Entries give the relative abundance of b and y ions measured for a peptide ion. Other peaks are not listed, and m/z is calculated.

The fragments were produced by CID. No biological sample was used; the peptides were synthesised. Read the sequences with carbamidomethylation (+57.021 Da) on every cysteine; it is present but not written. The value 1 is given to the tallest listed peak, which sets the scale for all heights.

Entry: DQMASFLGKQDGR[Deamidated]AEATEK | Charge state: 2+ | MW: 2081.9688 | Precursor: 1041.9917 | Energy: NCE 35
ProductMz,int,Annotation
375.133,0.020,b3
377.203,0.120,y3
446.170,0.020,b4
448.240,0.170,y4
533.202,0.060,b5
577.283,0.180,y5
611.282,0.020,b11^2+
639.793,0.010,b12^2+
645.818,0.020,y12^2+
648.320,0.880,y6
680.271,0.030,b6
718.335,0.020,b13^2+
775.894,0.110,y14^2+
793.355,0.240,b7
805.405,0.020,y7
818.375,0.030,b15^2+
819.410,0.380,y15^2+
850.376,0.060,b8
853.894,0.050,b16^2+
854.929,0.040,y16^2+
862.427,0.380,y8
904.418,0.070,b17^2+
920.449,0.080,y17^2+
968.939,0.260,b18^2+
977.453,0.320,y9
978.471,0.110,b9
984.478,0.390,y18^2+
1105.512,0.130,y10
1106.530,0.170,b10
1221.557,1.000,b11
1233.607,0.060,y11
1278.578,0.020,b12
1290.628,0.240,y12
1403.713,0.150,y13
1435.663,0.100,b13
1506.701,0.020,b14
1550.781,0.050,y14
1635.743,0.130,b15
1637.813,0.050,y15
1706.780,0.050,b16
1708.850,0.030,y16
1807.828,0.020,b17
1936.870,0.020,b18

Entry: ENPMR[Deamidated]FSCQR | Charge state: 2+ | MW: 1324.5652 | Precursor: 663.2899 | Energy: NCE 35
ProductMz,int,Annotation
303.178,0.040,y2
388.673,0.010,b6^2+
463.208,0.090,y3
472.186,0.030,b4
541.747,1.000,y8^2+
550.240,0.280,y4
576.234,0.010,b9^2+
598.769,0.070,y9^2+
629.271,0.050,b5
697.309,0.450,y5
776.340,0.030,b6
854.394,0.110,y6
863.372,0.020,b7
985.434,0.030,y7
1023.402,0.010,b8
1082.487,0.080,y8
1151.461,0.020,b9
1196.530,0.010,y9

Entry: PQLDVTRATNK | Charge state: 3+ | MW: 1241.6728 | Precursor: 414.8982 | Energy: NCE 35
ProductMz,int,Annotation
147.113,0.030,y1
226.119,0.310,b2
261.156,0.010,y2
339.203,0.070,b3
345.698,0.010,y6^2+
362.203,0.010,y3
395.233,0.720,y7^2+
405.727,0.090,b7^2+
433.241,0.030,y4
441.246,0.020,b8^2+
452.746,0.160,y8^2+
454.230,0.270,b4
491.769,0.080,b9^2+
509.288,1.000,y9^2+
548.791,0.210,b10^2+
553.298,0.020,b5
573.317,0.360,y10^2+
589.342,0.010,y5
690.389,0.010,y6
789.458,0.010,y7

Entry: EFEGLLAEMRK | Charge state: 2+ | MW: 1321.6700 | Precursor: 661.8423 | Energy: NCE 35
ProductMz,int,Annotation
277.118,0.070,b2
303.214,0.060,y2
317.671,0.010,y5^2+
374.213,0.030,y6^2+
406.161,0.030,b3
430.755,0.010,y7^2+
434.254,0.380,y3
459.265,0.230,y8^2+
463.182,0.020,b4
523.787,0.390,y9^2+
563.297,0.390,y4
576.266,0.140,b5
588.790,0.020,b10^2+
597.321,0.290,y10^2+
634.334,1.000,y5
689.350,0.070,b6
747.418,0.990,y6
760.388,0.060,b7
860.502,0.140,y7
889.430,0.080,b8
917.524,0.550,y8
1020.471,0.020,b9
1046.566,0.210,y9
1176.572,0.150,b10

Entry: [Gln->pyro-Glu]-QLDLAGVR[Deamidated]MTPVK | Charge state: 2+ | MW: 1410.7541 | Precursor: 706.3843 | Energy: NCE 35
ProductMz,int,Annotation
246.181,0.020,y2
340.150,0.010,b3
343.234,0.390,y3
444.282,0.480,y4
444.752,0.050,y8^2+
453.234,0.280,b4
480.271,0.010,y9^2+
524.271,0.490,b5
536.813,0.030,y10^2+
575.322,0.210,y5
581.293,0.270,b6
583.797,0.020,b11^2+
594.326,0.030,y11^2+
650.868,0.010,y12^2+
680.361,1.000,b7
732.407,0.950,y6
831.476,0.090,y7
837.446,0.080,b8
888.497,0.740,y8
959.534,0.200,y9
968.487,0.390,b9
1069.535,0.410,b10
1265.656,0.120,b12

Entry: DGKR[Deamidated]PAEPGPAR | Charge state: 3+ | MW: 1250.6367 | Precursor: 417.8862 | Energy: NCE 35
ProductMz,int,Annotation
175.119,0.010,y1
200.619,0.010,y4^2+
249.145,0.960,y5^2+
313.666,0.170,y6^2+
343.209,0.070,y3
378.188,0.890,b7^2+
397.711,0.180,y8^2+
400.230,0.150,y4
426.714,0.020,b8^2+
455.225,0.040,b9^2+
458.236,0.020,b4
476.254,0.020,y9^2+
497.283,1.000,y5
540.301,0.020,y10^2+
626.326,0.110,y6
755.368,0.210,b7

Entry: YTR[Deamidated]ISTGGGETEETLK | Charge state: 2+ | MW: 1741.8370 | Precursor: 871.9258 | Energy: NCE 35
ProductMz,int,Annotation
260.197,0.020,y2
265.118,0.050,b2
361.245,0.030,y3
422.203,0.150,b3
490.287,0.080,y4
512.241,0.020,b10^2+
535.287,0.140,b4
561.270,0.020,y11^2+
604.786,0.010,y12^2+
619.330,0.040,y5
622.320,0.030,b5
661.328,0.010,y13^2+
720.377,0.120,y6
723.367,0.070,b6
739.870,0.140,y14^2+
780.389,0.040,b7
790.394,0.060,y15^2+
837.410,0.050,b8
849.420,0.230,y7
906.441,0.180,y8
963.463,0.210,y9
1020.484,0.420,y10
1023.474,0.040,b10
1121.532,0.320,y11
1124.522,0.030,b11
1208.564,1.000,y12
1253.564,0.030,b12
1321.648,0.360,y13
1382.607,0.040,b13
1478.733,0.020,y14
1483.655,0.020,b14
1579.781,0.030,y15
1596.739,0.150,b15

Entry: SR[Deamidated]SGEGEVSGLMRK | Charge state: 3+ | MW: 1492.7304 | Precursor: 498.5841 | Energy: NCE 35
ProductMz,int,Annotation
245.124,0.040,b2
332.156,0.010,b3
395.734,0.020,y7^2+
488.766,0.100,y9^2+
553.287,0.020,y10^2+
581.798,0.190,y11^2+
625.314,1.000,y12^2+
691.392,0.010,y6

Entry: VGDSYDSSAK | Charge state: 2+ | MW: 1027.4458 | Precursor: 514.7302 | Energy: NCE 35
ProductMz,int,Annotation
157.097,0.160,b2
218.150,0.020,y2
254.124,0.030,y5^2+
272.124,0.300,b3
305.182,0.070,y3
359.156,0.260,b4
379.172,0.030,y7^2+
392.214,0.290,y4
436.685,0.120,y8^2+
465.196,0.030,y9^2+
507.241,0.500,y5
522.219,0.040,b5
637.246,0.160,b6
670.304,0.630,y6
724.278,0.030,b7
757.336,0.620,y7
811.310,0.020,b8
872.363,1.000,y8
882.348,0.080,b9
929.385,0.900,y9